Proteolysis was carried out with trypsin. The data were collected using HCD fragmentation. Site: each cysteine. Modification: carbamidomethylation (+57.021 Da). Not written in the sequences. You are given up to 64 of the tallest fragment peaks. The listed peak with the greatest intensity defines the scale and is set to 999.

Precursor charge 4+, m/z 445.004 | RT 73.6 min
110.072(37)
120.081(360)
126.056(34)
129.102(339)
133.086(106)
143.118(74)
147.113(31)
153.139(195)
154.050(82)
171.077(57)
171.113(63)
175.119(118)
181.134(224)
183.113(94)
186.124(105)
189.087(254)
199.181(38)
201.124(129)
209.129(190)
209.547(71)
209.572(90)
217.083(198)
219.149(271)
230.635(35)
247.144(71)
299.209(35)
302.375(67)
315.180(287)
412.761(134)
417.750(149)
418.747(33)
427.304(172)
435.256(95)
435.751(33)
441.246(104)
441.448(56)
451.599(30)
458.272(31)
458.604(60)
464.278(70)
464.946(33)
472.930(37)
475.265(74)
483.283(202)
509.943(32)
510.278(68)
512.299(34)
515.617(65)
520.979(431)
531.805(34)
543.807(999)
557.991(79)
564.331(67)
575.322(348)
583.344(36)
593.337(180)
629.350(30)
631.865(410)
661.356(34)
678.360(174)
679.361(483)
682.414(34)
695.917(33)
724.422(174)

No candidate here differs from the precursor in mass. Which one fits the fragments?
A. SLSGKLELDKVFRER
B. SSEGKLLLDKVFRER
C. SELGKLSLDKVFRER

It's C: SELGKLSLDKVFRER. b and y ions with a match: 6 for A, 5 for B and 13 for C.

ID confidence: confident
Ions assigned: 120.081: imm. F, 175.119: y1, 189.087: a2, 217.083: b2, 230.635: y3(2+), 299.209: int(LGK), 417.750: y6(2+), 464.278: y11(3+), 475.265: y7(2+), 483.283: y12(3+), 520.979: y13(3+), 531.805: y8(2+), 575.322: y9(2+), 631.865: y10(2+), 695.917: y11(2+), 724.422: y12(2+)